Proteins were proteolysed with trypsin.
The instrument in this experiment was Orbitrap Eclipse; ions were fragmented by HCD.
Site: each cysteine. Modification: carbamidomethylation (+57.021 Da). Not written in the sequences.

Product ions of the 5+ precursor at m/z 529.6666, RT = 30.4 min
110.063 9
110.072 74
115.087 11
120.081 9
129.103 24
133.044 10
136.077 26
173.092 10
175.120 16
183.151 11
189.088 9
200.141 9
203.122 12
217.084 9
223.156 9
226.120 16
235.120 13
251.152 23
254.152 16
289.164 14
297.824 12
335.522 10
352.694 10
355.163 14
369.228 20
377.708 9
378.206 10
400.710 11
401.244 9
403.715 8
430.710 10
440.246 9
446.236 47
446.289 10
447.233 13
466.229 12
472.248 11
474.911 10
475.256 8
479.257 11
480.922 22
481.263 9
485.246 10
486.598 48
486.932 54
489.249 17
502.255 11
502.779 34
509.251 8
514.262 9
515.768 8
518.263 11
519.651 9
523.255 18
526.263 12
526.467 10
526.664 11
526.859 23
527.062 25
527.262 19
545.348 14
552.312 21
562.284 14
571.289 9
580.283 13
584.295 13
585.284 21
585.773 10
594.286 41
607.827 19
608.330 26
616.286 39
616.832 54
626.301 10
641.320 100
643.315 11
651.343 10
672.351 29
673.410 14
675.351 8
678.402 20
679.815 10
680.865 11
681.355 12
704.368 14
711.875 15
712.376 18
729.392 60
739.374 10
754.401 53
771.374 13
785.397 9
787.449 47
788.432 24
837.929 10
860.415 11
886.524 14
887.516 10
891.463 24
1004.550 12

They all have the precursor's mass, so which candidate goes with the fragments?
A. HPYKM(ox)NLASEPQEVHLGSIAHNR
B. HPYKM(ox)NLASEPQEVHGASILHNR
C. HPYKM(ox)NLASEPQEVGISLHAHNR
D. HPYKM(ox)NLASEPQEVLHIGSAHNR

D - HPYKM(ox)NLASEPQEVLHIGSAHNR.

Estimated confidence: 99%
Fragment annotation: immonium H (110.072), immonium Y (136.077), y1 (175.120), internal SE-CO (189.088), internal SE (217.084), internal LH-CO (223.156), internal PQ (226.120), b2 (235.120), internal LH (251.152), y2 (289.164), y8+++ (297.824), y9+++ (335.522), internal EPQ (355.163), y7++ (377.708), y8++ (446.236), y13+++ (486.598), y13+++ iso1 (486.932), y9++ (502.779), b4-NH3 (509.251), precursor-NH3^5 (526.263), precursor-NH3^5 iso1 (526.467), precursor-NH3^5 iso2 (526.664), y10++ (552.312), y5 (584.295), b10-H2O++ (585.284), b10-NH3++ (585.773), b10++ (594.286), y11-H2O++ (607.827), y11-H2O++ iso1 (608.330), y11++ (616.832), y6 (641.320), y12-NH3++ (672.351), y12++ (680.865), y13++ (729.392), y7 (754.401), y14-NH3++ (785.397), y8 (891.463), y9 (1004.550)